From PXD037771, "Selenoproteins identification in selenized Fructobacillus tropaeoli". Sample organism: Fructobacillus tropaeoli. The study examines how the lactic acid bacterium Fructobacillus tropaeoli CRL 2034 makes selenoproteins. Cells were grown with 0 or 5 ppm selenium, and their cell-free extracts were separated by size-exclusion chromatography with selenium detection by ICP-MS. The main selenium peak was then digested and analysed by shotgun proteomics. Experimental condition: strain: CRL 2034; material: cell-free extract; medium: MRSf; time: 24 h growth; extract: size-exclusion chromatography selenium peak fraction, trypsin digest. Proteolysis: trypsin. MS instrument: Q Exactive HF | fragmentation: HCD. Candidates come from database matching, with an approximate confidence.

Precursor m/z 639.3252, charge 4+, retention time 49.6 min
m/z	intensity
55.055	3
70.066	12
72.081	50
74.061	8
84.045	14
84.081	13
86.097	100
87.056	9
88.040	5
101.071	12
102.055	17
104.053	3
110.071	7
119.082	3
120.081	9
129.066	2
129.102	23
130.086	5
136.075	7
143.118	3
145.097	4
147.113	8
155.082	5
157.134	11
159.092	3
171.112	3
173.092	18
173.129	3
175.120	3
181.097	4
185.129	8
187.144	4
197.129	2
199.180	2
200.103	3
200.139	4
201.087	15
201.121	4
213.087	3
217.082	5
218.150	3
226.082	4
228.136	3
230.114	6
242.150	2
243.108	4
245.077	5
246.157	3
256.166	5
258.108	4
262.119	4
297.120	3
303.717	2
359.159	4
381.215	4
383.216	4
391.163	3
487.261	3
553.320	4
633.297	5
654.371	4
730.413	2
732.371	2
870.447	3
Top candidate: KLAQENGVDENQAALAGLVHDYAK, 90%
Modified residues: none; Chemical formula: C110H176N32O38; Explained intensity: 72%; Backbone bonds with an ion: 6 of 23; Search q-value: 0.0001; From protein: bis(5'-nucleosyl)-tetraphosphatase (symmetrical) (FTRO_0060270, A0A3F3H090); Organism: Fructobacillus tropaeoli; Observed mass: 2553.272 Da; Residues whose order the peaks leave open: K1-L15, A16-L18, H20-D21
Peaks accounted for:
imm(V)	72.081
y1++	74.061
imm(E-H2O)	84.045
imm(K-NH3)	84.081
imm(L/I)	86.097
imm(N)	87.056
imm(D)	88.040
imm(Q)	101.071
imm(E)	102.055
imm(H)	110.071
int(AG)	129.066
y1-H2O	129.102
y1-NH3	130.086
imm(Y)	136.075
int(GL-CO)	143.118
y1	147.113
int(LA-CO)	157.134
int(GL)	171.112
int(LA)	185.129
int(AQ)	200.103
y2-H2O	200.139
y2-NH3	201.121
int(DE-CO)	217.082
y2	218.150
int(QE-CO)	230.114
int(LAG)	242.150
int(NQ)	243.108
int(DE)	245.077
int(AAL)	256.166
int(QE)	258.108
y3	381.215
y9++	487.261
y5	633.297
y6	732.371